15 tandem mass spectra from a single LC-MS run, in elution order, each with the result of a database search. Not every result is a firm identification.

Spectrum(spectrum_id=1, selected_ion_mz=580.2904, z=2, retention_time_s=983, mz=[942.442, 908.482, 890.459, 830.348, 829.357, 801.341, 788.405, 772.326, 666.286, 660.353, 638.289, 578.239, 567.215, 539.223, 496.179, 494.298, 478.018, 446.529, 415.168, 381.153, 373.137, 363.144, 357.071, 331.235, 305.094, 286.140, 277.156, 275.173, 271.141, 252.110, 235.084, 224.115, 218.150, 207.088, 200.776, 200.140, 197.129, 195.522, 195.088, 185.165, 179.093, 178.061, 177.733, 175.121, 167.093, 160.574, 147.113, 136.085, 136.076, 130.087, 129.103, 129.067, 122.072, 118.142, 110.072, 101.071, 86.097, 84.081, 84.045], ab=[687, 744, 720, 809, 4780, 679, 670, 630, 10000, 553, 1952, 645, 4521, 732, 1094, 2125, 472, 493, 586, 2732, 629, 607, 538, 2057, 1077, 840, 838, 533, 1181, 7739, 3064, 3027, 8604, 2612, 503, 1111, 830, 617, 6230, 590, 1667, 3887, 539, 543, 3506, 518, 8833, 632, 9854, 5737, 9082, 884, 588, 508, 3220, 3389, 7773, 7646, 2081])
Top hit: GH[Carbamidomethyl]EDAVYLAK - 65% / [Carbamidomethyl]-GHEDAVYLAK - 10%
Assignments, taking the likeliest candidate:
- Imm-E-H2O, 84.045
- Imm-K-NH3, 84.081
- Imm-L/I, 86.097
- Imm-H, 110.072
- y1-H2O, 129.103
- y1-NH3, 130.087
- Imm-Y, 136.076
- y1, 147.113
- y2-H2O, 200.140
- y2, 218.150
- a2, 224.115
- b2, 252.110
- internal YL, 277.156
- internal DAV, 286.140
- y3, 331.235
- b3-H2O, 363.144
- b3, 381.153
- y4, 494.298
- b4, 496.179
- a5, 539.223
- b5, 567.215
- a6, 638.289
- b6, 666.286
- b7, 829.357
- y8-H2O, 890.459
- y8, 908.482
- b8, 942.442

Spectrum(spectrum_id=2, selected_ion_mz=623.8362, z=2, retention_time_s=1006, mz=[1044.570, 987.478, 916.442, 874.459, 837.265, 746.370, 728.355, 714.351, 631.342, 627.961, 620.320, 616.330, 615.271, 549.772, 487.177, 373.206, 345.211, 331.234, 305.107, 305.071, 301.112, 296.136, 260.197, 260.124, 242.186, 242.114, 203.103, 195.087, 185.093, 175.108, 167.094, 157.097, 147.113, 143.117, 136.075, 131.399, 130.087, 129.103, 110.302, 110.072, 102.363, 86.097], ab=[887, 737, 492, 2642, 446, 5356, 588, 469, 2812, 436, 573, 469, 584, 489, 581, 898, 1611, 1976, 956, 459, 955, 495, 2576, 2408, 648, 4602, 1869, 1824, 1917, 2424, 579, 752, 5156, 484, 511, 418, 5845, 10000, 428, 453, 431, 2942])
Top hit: TTGLKN[Deamidated]ANDALK - 99%
Calculated monoisotopic mass: 1245.6565 Da
Assignments:
- Imm-L/I, 86.097
- y1-H2O, 129.103
- y1-NH3, 130.087
- y1, 147.113
- a2, 175.108
- b2-H2O, 185.093
- b2, 203.103
- b3-H2O, 242.114
- y2-H2O, 242.186
- b3, 260.124
- y2, 260.197
- internal N[Deamidated]AN, 301.112
- y3, 331.234
- a4, 345.211
- b4, 373.206
- b6, 616.330
- y6, 631.342
- y7-H2O, 728.355
- y7, 746.370
- y8, 874.459
- b9, 916.442
- b10, 987.478
- y10, 1044.570

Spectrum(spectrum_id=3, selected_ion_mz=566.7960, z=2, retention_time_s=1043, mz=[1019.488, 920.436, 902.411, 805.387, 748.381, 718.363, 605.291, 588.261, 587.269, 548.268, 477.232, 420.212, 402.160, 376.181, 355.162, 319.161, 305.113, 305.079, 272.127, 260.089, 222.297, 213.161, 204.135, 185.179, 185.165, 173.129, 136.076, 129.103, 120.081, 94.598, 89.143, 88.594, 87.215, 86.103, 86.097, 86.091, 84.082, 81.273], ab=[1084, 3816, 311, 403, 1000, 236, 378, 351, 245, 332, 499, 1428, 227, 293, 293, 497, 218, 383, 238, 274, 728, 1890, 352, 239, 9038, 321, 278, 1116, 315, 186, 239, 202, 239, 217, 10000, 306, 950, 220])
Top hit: IVDSLQTGD[Carbamidomethyl]K - 65% / IVD[Carbamidomethyl]SLQTGDK - 5%
Assignments, taking the likeliest candidate:
- Imm-K-NH3, 84.082
- Imm-L/I, 86.097
- y1-H2O, 129.103
- a2, 185.165
- b2, 213.161
- y2, 319.161
- y3, 376.181
- y4, 477.232
- y5-H2O, 587.269
- y5-NH3, 588.261
- y5, 605.291
- y6, 718.363
- y8-H2O, 902.411
- y8, 920.436
- y9, 1019.488

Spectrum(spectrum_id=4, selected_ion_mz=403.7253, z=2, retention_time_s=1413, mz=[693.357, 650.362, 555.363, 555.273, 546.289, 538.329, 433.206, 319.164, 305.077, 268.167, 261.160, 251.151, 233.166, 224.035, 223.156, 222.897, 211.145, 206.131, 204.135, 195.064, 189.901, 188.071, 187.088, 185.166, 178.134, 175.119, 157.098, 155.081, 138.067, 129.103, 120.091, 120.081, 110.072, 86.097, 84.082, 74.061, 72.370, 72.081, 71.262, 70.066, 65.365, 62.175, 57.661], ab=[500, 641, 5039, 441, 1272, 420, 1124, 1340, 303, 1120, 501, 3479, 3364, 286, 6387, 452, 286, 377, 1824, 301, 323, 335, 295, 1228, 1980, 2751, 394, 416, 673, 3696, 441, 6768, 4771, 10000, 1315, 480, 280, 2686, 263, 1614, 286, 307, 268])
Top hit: LFLNN[Deamidated]GK - 90%
Calculated monoisotopic mass: 805.4334 Da
Assignments:
- Imm-K-NH3, 84.082
- Imm-L/I, 86.097
- Imm-F, 120.081
- y1-H2O, 129.103
- y2, 204.135
- a2, 233.166
- b2, 261.160
- y3, 319.164
- y4, 433.206
- y5, 546.289
- y6, 693.357

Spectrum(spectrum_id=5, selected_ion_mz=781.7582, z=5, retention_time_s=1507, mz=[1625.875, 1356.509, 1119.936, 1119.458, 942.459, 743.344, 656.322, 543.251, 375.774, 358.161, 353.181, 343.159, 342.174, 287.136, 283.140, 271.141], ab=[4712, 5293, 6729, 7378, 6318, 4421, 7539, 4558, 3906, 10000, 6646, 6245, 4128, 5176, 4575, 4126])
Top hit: IEDLNASAQAAAAQQLASQSAEHDHAGHSHEHEEEGK via the M+1 peak - 55%
Assignments:
- internal AQA, 271.141
- internal SAQ, 287.136
- internal AQAA, 342.174
- internal DLN, 343.159
- b3, 358.161
- b6, 656.322
- b7, 743.344
- b9, 942.459
- y20++, 1119.458

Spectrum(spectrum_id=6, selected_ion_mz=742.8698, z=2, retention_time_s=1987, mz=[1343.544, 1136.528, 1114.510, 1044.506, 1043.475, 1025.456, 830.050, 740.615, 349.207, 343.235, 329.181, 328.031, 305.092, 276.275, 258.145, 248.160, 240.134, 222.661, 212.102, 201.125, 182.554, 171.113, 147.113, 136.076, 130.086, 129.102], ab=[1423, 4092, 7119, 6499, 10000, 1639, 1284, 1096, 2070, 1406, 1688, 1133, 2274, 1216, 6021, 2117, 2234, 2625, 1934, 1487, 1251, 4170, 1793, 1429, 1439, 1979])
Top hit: LGSIAPNFQADTTK, carrying a sodium ion in place of a proton (+21.982 Da) at an undetermined site - 90%
Assignments:
- y1-H2O, 129.102
- y1-NH3, 130.086
- y1, 147.113
- b2, 171.113
- internal SI, 201.125
- internal PN, 212.102
- b3-H2O, 240.134
- y2, 248.160
- b3, 258.145
- internal GSIA, 329.181
- y3, 349.207
- y9-H2O, 1025.456
- y9, 1043.475
- y10, 1114.510
- b11, 1136.528

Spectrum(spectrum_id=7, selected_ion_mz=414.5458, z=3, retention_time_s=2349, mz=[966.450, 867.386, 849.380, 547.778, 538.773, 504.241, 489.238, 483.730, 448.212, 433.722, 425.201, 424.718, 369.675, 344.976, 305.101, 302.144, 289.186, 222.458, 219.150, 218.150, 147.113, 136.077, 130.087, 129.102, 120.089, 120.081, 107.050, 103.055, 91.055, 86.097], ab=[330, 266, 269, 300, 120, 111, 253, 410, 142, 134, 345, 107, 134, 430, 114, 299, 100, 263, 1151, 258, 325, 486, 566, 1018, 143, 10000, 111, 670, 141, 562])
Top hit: GEYADAAKFAAK - 20% / [Formyl]-REQQPEVAEK - 10%
Assignments, taking the likeliest candidate:
- Imm-F, 120.081
- y1-H2O, 129.102
- y1-NH3, 130.087
- Imm-Y, 136.077
- y1, 147.113
- y2, 218.150
- y3, 289.186

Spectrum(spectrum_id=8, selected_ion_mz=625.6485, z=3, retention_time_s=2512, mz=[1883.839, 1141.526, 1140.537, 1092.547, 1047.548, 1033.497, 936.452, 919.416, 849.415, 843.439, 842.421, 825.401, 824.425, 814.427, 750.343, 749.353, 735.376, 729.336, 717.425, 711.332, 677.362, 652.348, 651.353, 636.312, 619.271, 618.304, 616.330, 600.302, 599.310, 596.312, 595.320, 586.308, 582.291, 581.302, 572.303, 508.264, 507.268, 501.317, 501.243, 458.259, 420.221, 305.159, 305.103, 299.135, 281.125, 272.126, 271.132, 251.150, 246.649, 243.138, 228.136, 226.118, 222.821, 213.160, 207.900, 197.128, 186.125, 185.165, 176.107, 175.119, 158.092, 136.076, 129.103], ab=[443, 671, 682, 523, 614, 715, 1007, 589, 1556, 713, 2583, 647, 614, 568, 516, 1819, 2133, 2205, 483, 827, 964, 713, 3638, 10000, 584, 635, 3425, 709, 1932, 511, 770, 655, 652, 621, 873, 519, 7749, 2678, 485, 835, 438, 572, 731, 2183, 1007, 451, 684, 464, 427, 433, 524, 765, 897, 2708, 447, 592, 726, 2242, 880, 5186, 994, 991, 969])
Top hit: [Formyl]-EINKSELPSNVEGGAFR - 75% / EINKS[Formyl]ELPSNVEGGAFR - 15%
Assignments, taking the likeliest candidate:
- y1-NH3, 158.092
- y1, 175.119
- internal IN, 228.136
- a2, 243.138
- b2, 271.132
- internal PSN-H2O, 281.125
- internal PSN, 299.135
- y2-NH3, 305.159
- internal KSEL, 458.259
- y5, 507.268
- a5, 572.303
- b5-H2O, 582.291
- b5, 600.302
- y6-H2O, 618.304
- y6-NH3, 619.271
- y6, 636.312
- b6-H2O, 711.332
- b6, 729.336
- y7, 735.376
- a7, 814.427
- b7-H2O, 824.425
- b7-NH3, 825.401
- b7, 842.421
- y8, 849.415
- y9-NH3, 919.416
- y9, 936.452
- y10, 1033.497
- b10, 1140.537

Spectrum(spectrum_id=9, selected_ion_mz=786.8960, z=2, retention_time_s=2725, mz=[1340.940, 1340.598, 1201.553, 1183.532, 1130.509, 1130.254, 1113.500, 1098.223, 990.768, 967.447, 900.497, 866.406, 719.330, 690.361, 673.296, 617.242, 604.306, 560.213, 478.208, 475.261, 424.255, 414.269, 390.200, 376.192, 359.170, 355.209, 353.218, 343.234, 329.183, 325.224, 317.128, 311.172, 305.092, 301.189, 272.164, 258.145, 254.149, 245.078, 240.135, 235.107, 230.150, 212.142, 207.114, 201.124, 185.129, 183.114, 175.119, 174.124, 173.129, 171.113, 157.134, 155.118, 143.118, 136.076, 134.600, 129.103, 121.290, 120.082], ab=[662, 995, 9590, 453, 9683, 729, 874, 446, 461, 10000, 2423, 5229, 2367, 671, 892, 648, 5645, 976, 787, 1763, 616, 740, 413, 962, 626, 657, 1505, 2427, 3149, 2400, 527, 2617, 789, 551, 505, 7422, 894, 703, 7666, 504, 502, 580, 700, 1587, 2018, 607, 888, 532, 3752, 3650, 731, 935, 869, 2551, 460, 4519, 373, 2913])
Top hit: LGSIAYTFDEVNSR via the M+1 peak - 99%
Calculated monoisotopic mass: 1570.7627 Da
Assignments:
- Imm-F, 120.082
- Imm-Y, 136.076
- a2, 143.118
- internal IA-CO, 157.134
- b2, 171.113
- internal SI-CO, 173.129
- y1, 175.119
- internal SI-H2O, 183.114
- internal IA, 185.129
- internal SI, 201.124
- internal AY-CO, 207.114
- a3, 230.150
- internal AY, 235.107
- b3-H2O, 240.135
- internal DE, 245.078
- b3, 258.145
- internal GSIA, 329.183
- b4-H2O, 353.218
- y3-NH3, 359.170
- y3, 376.192
- b5-H2O, 424.255
- y4, 475.261
- y5, 604.306
- y6, 719.330
- y7, 866.406
- y8, 967.447
- y9-NH3, 1113.500
- y9, 1130.509
- y10-H2O, 1183.532
- y10, 1201.553

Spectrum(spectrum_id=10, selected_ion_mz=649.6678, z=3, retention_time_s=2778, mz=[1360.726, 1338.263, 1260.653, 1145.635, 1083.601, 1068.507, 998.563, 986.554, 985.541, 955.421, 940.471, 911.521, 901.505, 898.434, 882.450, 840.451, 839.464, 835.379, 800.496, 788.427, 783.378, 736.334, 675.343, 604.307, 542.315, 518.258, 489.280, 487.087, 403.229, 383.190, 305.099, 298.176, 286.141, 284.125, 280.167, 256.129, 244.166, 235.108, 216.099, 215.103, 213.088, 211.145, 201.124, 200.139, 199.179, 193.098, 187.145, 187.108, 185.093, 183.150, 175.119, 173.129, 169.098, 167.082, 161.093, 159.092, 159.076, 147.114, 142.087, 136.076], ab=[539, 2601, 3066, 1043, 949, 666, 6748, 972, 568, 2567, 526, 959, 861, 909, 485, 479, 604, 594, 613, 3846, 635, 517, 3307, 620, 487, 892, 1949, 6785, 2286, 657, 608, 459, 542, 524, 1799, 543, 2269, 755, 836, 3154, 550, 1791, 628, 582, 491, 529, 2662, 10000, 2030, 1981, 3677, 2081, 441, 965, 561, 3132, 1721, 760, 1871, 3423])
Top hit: DVTGSQVDFPIIADKE[Carbamidomethyl]R - 55% / DVTGSQVDFPIIADK[Carbamidomethyl]ER - 15%
Assignments, taking the likeliest candidate:
- y1, 175.119
- a2, 187.108
- b2, 215.103
- y3, 489.280
- y4, 604.307
- y5, 675.343
- y6, 788.427
- y7, 901.505
- y8, 998.563
- y9, 1145.635
- y10, 1260.653

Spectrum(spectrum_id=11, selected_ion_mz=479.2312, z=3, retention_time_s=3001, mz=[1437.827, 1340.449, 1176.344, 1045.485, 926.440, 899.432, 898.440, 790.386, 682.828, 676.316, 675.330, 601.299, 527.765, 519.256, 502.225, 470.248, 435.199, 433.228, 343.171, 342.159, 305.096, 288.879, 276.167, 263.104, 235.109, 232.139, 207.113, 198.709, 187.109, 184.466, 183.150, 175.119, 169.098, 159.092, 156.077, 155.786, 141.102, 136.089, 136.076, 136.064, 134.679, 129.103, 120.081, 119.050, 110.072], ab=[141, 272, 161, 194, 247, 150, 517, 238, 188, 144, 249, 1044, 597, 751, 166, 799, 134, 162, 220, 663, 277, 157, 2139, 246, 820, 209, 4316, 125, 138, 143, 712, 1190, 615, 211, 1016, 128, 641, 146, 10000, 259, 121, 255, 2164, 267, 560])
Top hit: AYFDVSLVNETR, carrying a sodium ion in place of a proton (+21.982 Da) at an undetermined site - 90%
Assignments:
- Imm-F, 120.081
- Imm-Y, 136.076
- internal VS-H2O, 169.098
- y1, 175.119
- internal VS, 187.109
- a2, 207.113
- b2, 235.109
- internal FD, 263.104
- y2, 276.167
- y8++, 470.248
- y9++, 527.765
- y10++, 601.299
- y11++, 682.828

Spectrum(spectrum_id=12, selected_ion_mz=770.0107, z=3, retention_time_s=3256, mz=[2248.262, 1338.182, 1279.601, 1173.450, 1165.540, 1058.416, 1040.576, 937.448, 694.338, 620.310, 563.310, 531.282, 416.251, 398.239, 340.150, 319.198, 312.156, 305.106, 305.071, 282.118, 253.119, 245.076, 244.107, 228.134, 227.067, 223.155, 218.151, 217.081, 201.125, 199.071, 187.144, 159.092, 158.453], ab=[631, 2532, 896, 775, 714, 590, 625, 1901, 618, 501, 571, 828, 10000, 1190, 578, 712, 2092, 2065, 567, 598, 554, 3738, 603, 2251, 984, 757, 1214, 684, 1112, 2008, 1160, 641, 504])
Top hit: EDINFTN[Deamidated]GHNDLGWYDPTAK - 70% / EDIN[Deamidated]FTNGHNDLGWYDPTAK - 15%
Assignments, taking the likeliest candidate:
- Imm-W, 159.092
- y2-NH3, 201.125
- a2, 217.081
- y2, 218.151
- b2-H2O, 227.067
- internal IN, 228.134
- internal GW, 244.107
- b2, 245.076
- y3, 319.198
- b3-H2O, 340.150
- y4-H2O, 398.239
- y4, 416.251
- y5, 531.282
- y6, 694.338
- y8, 937.448
- y10, 1165.540
- y11, 1279.601

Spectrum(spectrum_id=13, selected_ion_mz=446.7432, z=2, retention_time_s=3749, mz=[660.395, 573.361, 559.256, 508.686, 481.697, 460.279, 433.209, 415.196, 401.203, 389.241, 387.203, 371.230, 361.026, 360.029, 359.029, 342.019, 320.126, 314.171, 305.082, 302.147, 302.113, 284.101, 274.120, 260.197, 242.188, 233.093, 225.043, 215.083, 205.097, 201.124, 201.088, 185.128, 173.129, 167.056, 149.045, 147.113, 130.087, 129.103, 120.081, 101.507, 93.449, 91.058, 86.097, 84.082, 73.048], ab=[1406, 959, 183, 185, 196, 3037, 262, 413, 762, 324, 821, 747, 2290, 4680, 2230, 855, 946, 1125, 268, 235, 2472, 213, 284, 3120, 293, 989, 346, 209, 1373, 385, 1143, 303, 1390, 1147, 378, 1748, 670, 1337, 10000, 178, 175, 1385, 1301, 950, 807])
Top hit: [Formyl]-GFSLAELK - 85%
Calculated monoisotopic mass: 891.4702 Da
Assignments:
- Imm-K-NH3, 84.082
- Imm-L/I, 86.097
- Imm-F, 120.081
- y1-H2O, 129.103
- y1-NH3, 130.087
- y1, 147.113
- internal SL-CO, 173.129
- internal LA, 185.128
- internal AE, 201.088
- internal SL, 201.124
- a2, 205.097
- b2-H2O, 215.083
- b2, 233.093
- y2-H2O, 242.188
- y2, 260.197
- b3-H2O, 302.113
- internal LAE, 314.171
- b3, 320.126
- y3-H2O, 371.230
- y3, 389.241
- internal SLAE, 401.203
- b4-H2O, 415.196
- b4, 433.209
- y4, 460.279
- y5, 573.361
- y6, 660.395

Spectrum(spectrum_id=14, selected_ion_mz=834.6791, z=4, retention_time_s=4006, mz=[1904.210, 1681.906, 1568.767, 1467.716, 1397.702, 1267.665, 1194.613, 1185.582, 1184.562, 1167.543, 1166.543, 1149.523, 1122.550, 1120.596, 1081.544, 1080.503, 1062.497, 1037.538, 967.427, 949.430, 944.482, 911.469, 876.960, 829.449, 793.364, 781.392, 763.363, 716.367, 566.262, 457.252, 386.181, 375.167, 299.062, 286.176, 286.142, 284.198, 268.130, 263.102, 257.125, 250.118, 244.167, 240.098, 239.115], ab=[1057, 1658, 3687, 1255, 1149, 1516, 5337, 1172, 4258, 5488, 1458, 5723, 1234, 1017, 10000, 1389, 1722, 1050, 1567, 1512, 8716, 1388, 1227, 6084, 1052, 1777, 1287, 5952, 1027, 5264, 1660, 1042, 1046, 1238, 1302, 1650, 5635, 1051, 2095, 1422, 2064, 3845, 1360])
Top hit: QQFPTHASSLSPSTLALTC[Carbamidomethyl]LLHDIGTTPANR via the M+1 peak - 90%
Calculated monoisotopic mass: 3333.6776 Da
Assignments:
- b2-H2O, 239.115
- b2-NH3, 240.098
- b2, 257.125
- internal PST-H2O, 268.130
- internal PST, 286.142
- internal TLA, 286.176
- internal LTC[Carbamidomethyl], 375.167
- b3-H2O, 386.181
- y4, 457.252
- y7, 716.367
- b7-NH3, 793.364
- y8, 829.449
- y16++, 876.960
- y9, 944.482
- b9-NH3, 967.427
- b10-NH3, 1080.503
- y10, 1081.544
- b11-H2O, 1166.543
- b11-NH3, 1167.543
- b11, 1184.562
- y11, 1194.613
- y13, 1467.716
- y14, 1568.767

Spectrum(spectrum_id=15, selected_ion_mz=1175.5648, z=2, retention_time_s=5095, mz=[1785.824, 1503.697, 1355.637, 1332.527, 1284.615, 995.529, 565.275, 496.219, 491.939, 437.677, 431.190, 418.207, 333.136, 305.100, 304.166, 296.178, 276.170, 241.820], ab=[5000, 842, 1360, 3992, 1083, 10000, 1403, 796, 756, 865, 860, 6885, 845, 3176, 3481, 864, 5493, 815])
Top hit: [Carbamidomethyl]-VFNFPADFASSDPNFTTLFR - 40%
Assignments:
- a2, 276.170
- b2, 304.166
- b3, 418.207
- internal FPAD, 431.190
- b4, 565.275
- y8, 995.529
- y11, 1284.615
- y12, 1355.637
- y16, 1785.824

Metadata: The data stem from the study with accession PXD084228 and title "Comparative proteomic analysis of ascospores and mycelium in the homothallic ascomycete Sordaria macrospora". This sample is of Sordaria macrospora origin. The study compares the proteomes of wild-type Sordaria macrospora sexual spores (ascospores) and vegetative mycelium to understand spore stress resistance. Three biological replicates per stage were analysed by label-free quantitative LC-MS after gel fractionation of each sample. The sample: genotype: wild type; medium: SWG medium. Protein cleavage by trypsin. Instrument: Q Exactive HF, HCD.